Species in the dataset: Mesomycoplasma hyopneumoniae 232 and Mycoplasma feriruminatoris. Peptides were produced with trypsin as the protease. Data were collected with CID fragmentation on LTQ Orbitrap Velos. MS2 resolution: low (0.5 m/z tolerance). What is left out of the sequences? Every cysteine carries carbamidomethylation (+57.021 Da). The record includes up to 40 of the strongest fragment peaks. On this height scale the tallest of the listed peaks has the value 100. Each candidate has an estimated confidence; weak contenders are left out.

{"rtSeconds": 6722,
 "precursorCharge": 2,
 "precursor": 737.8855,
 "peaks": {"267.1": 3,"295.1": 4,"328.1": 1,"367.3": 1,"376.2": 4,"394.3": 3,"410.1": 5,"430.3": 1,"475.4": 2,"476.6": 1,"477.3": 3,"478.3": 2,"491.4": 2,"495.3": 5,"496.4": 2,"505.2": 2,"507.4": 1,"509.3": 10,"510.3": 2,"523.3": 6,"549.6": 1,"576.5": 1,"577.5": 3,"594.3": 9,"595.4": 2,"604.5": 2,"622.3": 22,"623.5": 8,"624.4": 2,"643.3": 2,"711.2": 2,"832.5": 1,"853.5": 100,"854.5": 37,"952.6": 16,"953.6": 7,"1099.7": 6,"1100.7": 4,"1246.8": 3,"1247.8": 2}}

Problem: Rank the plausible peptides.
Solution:
  LDFFVPIFEGYK: confident

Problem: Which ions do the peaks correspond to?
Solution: {"853.5": "y7", "854.5": "y7 isotope", "622.3": "b5", "952.6": "y8", "594.3": "a5", "623.5": "b5 isotope", "953.6": "y8 isotope", "523.3": "b4", "1099.7": "y9", "495.3": "a4", "1100.7": "y9 isotope", "376.2": "b3", "1246.8": "y10", "643.3": "y5", "1247.8": "y10 isotope", "832.5": "b7"}

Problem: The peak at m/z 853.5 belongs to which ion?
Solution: m/z 853.5 represents y7, namely the last 7 residues (PIFEGYK), charge 1+.

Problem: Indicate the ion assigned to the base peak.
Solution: m/z 853.5, ion y7, the last 7 residues (PIFEGYK), charge 1+.